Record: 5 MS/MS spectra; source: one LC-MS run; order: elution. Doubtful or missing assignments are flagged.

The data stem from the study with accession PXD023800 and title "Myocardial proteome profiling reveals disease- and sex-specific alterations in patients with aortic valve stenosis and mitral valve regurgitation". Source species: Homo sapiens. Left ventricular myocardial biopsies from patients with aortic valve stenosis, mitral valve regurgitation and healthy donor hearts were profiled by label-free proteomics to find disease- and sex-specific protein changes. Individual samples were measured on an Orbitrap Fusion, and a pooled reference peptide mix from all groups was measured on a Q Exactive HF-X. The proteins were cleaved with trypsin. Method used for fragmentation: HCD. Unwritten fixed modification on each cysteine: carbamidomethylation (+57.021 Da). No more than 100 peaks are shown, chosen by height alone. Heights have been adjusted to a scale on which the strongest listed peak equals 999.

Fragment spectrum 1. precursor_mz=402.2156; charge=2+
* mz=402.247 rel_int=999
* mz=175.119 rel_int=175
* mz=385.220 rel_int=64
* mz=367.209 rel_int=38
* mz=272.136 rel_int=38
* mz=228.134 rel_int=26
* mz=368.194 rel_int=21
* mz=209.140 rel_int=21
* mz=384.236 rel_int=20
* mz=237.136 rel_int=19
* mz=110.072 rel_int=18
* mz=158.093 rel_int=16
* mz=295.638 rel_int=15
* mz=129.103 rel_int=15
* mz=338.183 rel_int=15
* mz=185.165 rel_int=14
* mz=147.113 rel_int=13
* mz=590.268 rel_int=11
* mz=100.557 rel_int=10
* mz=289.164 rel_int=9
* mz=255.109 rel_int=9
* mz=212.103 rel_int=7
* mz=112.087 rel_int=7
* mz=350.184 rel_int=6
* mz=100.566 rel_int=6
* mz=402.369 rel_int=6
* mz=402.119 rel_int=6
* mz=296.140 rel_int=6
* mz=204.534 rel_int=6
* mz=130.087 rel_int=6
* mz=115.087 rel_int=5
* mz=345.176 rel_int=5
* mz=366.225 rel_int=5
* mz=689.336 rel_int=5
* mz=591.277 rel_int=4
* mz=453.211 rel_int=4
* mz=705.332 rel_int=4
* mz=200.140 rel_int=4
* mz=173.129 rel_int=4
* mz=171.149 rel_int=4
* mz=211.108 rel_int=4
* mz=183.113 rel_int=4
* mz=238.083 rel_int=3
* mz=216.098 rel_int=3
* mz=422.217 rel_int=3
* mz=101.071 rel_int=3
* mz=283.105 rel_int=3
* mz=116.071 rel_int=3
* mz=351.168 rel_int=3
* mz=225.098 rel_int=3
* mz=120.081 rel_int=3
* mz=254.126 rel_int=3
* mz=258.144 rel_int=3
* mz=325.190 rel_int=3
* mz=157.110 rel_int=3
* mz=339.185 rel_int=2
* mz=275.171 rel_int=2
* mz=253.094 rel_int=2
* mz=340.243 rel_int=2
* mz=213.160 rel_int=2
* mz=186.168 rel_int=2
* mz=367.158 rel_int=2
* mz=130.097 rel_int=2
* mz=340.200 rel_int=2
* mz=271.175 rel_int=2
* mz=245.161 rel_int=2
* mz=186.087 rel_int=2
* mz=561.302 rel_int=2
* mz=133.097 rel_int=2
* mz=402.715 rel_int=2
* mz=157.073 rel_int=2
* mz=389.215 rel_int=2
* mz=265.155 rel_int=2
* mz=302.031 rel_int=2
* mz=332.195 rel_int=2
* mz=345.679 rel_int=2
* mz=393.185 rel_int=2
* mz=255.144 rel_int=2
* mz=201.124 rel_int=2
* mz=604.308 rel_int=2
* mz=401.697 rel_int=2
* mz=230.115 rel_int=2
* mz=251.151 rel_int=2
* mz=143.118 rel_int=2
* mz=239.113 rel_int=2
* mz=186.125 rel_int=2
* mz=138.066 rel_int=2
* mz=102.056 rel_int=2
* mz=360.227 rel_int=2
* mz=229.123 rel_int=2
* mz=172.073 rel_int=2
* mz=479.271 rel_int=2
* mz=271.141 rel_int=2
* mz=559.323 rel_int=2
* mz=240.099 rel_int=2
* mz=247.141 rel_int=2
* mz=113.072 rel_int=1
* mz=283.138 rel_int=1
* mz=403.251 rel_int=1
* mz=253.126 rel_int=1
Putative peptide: unidentified

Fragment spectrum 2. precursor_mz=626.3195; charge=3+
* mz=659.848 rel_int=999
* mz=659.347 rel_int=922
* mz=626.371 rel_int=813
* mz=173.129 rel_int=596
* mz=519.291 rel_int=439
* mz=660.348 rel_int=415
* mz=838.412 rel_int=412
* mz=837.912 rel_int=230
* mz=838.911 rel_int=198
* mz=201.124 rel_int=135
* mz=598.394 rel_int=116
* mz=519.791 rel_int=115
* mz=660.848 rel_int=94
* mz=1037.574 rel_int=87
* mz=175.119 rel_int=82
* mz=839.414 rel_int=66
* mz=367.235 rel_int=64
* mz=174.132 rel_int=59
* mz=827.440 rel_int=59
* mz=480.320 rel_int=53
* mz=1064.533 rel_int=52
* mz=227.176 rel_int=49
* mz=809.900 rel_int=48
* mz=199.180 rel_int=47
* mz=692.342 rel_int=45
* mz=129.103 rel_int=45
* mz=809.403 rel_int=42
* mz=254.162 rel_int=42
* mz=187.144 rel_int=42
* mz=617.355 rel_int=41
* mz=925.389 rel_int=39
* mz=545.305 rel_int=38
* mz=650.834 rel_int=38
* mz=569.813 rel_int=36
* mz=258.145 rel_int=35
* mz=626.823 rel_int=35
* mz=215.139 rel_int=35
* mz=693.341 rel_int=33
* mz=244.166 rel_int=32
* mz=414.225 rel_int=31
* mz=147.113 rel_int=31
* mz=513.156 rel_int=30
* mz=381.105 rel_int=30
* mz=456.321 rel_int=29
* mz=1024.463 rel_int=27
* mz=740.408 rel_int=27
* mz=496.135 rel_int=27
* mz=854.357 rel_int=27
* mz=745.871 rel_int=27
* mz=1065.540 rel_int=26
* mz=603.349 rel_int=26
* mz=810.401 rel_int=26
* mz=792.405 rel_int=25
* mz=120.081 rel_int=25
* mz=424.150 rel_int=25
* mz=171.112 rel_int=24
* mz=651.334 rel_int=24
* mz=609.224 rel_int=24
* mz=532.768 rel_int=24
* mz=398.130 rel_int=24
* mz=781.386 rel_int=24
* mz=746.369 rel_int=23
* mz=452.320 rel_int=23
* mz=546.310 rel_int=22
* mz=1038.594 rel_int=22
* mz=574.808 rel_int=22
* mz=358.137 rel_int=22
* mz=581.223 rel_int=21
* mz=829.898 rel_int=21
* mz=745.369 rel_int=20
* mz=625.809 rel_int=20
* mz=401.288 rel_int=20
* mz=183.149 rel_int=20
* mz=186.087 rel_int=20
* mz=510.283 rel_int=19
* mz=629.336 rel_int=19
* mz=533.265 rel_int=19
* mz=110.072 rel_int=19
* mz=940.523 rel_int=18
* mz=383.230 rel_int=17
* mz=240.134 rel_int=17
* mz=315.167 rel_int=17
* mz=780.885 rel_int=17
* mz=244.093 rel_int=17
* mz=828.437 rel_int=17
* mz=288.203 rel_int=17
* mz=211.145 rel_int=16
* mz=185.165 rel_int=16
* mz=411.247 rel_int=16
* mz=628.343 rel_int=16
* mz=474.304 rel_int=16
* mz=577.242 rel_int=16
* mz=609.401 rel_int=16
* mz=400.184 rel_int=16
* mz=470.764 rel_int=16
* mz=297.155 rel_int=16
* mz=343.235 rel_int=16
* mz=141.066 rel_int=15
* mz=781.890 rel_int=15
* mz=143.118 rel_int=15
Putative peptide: unknown

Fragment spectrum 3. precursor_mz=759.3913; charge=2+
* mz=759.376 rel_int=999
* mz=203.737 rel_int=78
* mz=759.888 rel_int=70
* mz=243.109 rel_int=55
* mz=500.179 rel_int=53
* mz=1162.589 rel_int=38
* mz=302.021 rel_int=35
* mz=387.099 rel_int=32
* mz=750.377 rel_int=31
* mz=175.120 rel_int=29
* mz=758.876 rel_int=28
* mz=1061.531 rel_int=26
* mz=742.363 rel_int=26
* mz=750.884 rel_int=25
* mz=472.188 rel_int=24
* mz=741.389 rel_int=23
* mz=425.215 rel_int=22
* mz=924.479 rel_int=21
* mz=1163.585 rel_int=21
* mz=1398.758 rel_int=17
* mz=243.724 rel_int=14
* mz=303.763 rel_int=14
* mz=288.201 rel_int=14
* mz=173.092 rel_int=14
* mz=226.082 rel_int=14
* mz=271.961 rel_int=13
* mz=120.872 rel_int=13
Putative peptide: NQITHTVSVFSER (90%)
Peak labels:
y(1)	175.120
b(2)-NH3	226.082
b(2)	243.109
int(HTVS)	425.215
parent-H2O 2+	750.377
parent-H2O 2+ 13C	750.884
y(8)	924.479
y(9)	1061.531
y(10)	1162.589
y(10) 13C	1163.585

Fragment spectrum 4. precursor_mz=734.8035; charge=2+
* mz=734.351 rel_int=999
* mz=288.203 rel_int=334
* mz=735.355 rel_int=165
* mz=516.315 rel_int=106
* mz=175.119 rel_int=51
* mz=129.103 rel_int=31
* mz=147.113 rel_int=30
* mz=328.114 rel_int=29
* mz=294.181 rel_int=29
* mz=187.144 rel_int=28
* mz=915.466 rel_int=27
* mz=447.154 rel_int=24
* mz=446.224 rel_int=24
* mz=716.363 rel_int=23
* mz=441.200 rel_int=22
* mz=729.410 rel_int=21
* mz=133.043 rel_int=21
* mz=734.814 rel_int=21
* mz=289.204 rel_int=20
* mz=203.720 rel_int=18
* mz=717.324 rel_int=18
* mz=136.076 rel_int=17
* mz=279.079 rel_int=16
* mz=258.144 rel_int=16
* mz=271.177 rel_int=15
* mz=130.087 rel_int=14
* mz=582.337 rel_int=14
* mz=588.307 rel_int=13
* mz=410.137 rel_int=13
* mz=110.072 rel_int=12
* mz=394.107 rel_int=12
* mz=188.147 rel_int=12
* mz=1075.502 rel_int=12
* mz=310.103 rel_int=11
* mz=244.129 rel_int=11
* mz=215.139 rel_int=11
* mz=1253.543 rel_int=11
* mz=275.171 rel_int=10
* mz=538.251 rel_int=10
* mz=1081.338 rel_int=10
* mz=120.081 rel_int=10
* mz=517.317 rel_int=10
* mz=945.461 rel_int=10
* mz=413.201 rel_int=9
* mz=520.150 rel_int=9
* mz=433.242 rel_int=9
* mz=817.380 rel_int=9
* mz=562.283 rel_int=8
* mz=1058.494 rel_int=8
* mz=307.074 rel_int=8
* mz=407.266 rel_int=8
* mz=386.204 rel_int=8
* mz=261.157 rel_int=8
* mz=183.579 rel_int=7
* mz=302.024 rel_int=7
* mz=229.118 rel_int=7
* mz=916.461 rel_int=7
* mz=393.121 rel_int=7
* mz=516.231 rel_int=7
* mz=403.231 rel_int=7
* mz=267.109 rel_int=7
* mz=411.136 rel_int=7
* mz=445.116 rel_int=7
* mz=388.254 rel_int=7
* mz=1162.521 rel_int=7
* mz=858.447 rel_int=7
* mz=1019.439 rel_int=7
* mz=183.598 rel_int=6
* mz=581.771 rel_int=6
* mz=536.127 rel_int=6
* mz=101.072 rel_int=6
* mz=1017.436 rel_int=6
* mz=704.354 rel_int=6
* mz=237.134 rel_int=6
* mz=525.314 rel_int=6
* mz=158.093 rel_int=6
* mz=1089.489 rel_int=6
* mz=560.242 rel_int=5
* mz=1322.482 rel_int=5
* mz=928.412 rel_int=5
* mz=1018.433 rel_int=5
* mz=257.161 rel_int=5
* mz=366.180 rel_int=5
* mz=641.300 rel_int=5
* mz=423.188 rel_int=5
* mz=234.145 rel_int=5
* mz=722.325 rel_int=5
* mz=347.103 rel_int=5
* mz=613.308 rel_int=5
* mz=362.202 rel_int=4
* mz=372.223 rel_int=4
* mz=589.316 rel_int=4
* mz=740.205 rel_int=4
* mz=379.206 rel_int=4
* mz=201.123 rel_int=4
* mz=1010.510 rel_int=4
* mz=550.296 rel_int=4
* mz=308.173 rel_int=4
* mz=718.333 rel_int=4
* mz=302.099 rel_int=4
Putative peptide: unknown

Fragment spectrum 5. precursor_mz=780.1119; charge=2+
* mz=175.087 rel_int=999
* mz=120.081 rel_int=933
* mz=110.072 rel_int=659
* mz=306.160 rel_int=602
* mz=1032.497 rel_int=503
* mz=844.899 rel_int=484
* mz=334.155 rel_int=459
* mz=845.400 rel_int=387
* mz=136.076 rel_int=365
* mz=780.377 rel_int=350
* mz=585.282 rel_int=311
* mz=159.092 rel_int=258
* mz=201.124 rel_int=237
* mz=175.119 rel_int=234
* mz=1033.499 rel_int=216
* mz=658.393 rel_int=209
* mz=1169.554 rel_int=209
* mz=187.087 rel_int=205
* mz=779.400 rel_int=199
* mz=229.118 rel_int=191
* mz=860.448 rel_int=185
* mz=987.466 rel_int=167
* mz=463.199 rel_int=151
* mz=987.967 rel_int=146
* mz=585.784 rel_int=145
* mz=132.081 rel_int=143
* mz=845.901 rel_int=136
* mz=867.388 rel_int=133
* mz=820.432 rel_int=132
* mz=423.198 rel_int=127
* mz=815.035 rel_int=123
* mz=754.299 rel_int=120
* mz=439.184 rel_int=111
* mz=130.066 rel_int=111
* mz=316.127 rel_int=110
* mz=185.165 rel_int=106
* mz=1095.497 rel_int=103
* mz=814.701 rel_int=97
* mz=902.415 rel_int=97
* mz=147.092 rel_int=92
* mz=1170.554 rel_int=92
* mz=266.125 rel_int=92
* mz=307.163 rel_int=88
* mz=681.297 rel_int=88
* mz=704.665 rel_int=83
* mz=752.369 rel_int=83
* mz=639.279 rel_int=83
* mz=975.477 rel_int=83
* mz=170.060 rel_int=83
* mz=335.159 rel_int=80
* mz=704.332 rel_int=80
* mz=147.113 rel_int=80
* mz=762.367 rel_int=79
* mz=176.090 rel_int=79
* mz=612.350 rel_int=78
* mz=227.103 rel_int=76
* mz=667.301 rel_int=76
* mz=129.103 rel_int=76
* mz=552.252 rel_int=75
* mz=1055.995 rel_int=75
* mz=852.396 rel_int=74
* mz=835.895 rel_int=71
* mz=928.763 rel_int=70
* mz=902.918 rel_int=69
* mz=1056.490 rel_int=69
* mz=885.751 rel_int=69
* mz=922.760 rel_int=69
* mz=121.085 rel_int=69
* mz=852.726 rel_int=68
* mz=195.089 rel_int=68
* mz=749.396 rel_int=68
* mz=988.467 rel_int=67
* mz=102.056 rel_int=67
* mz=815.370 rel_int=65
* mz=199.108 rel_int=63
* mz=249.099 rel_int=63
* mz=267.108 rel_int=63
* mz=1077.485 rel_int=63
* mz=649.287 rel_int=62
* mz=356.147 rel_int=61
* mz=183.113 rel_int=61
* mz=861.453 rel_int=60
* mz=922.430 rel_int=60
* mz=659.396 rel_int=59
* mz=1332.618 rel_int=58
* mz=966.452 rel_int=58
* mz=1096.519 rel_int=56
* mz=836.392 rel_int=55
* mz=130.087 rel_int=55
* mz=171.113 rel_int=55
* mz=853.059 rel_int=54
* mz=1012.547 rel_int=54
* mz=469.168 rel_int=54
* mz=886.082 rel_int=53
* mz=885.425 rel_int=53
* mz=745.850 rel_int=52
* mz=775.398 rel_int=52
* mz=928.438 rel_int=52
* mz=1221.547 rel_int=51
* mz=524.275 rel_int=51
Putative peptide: not identified